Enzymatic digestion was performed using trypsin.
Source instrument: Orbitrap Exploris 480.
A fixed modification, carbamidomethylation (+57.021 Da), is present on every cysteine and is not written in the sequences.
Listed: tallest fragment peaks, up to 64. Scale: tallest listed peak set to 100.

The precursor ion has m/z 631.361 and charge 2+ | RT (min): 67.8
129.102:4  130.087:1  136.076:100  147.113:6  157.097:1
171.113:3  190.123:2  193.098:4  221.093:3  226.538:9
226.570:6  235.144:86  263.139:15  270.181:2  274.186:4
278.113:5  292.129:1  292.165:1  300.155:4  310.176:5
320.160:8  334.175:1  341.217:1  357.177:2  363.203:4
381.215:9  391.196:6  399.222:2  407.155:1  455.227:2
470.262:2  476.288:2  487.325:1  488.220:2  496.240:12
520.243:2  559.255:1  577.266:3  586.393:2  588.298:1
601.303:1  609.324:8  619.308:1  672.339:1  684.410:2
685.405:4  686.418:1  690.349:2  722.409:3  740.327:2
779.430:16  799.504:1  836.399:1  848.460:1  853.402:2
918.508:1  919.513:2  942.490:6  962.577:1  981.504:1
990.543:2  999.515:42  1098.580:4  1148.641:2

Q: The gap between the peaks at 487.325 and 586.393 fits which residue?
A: The step is 99.068; valine (V) has residue mass 99.068 and matches it.

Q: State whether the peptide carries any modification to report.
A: No modifications to list.

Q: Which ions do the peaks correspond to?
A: 129.102 -> y1-18; 130.087 -> y1-17; 136.076 -> imm Y; 147.113 -> y1; 171.113 -> b2; 300.155 -> b3; 341.217 -> internal-INL; 407.155 -> internal-EYN; 487.325 -> y4; 559.255 -> b5-18; 577.266 -> b5; 586.393 -> y5; 799.504 -> y7; 962.577 -> y8; 1098.580 -> b10-17; 1148.641 -> y10

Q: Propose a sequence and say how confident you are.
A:
1. IGEYNVVINLK	99%
Probable second peptide in the scan: YVGYGLIDAYK, charge 2, m/z 631.33; its peaks: 263.139 -> b2; 310.176 -> y2; 320.160 -> b3; 381.215 -> y3; 496.240 -> y4; 609.324 -> y5; 722.409 -> y6; 779.430 -> y7; 942.490 -> y8; 999.515 -> y9